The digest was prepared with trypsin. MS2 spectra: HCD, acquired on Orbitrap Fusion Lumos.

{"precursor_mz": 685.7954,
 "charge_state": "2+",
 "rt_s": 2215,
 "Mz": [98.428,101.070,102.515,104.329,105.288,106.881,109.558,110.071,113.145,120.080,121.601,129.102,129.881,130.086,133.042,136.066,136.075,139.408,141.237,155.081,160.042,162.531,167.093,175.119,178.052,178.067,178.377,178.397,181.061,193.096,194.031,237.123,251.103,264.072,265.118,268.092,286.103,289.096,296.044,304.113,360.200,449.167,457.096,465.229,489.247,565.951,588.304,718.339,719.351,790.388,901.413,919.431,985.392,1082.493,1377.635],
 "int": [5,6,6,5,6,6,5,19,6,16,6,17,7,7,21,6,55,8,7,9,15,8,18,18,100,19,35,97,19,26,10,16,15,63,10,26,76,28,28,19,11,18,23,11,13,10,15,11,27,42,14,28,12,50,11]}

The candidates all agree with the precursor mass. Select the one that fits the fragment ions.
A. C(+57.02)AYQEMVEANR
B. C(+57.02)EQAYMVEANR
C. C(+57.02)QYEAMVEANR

C, i.e. C(+57.02)QYEAMVEANR. Matched b and y ion counts: 5 for A, 5 for B and 8 for C.

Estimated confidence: confident, 99%
Fragment annotation: y1 175.119, y3 360.200, y4 489.247, y6 719.351, y7 790.388, y8 919.431, y9 1082.493, b2 289.096, y8-H2O 901.413, a1 133.042, imm Q 101.070, imm Y 136.075